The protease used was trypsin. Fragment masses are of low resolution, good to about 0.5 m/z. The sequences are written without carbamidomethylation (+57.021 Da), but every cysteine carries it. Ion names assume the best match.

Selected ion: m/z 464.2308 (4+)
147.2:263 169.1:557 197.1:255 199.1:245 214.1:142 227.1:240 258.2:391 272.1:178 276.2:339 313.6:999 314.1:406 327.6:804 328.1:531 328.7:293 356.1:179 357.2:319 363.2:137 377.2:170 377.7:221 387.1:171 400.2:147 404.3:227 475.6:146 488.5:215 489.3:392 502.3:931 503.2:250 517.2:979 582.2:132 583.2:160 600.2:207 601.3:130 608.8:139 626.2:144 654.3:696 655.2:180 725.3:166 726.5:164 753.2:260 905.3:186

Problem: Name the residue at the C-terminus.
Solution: That is lysine (K).

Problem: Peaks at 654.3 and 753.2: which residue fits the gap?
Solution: The gap comes to 98.9. The residue that fits is valine (V), residue mass 99.1.

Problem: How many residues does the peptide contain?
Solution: Number of residues: 15.

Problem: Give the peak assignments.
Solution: 147.2 -> y1 | 227.1 -> b2-NH3 | 276.2 -> y2 | 327.6 -> b5^2 | 377.2 -> b6^2 | 387.1 -> b3-NH3 or y3-H2O | 404.3 -> b3 | 475.6 -> b8^2 | 502.3 -> y4 | 503.2 -> y4+i | 517.2 -> b4 | 600.2 -> y5-NH3 | 654.3 -> b5 | 655.2 -> b5+i | 753.2 -> b6 | 905.3 -> y7

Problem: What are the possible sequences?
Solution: {"RSCLHVPVCKDPEEK": 0.99}

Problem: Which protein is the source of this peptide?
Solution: Properdin (Cfp, P11680), residues 448 to 462.

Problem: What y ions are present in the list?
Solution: y1, y2, y4 and y7.

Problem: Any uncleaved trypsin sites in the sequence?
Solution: The peptide has 2, after R1 and K10.

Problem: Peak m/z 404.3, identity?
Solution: m/z 404.3 is assigned as b3, that is, the first 3 residues (RSC), charge 1+.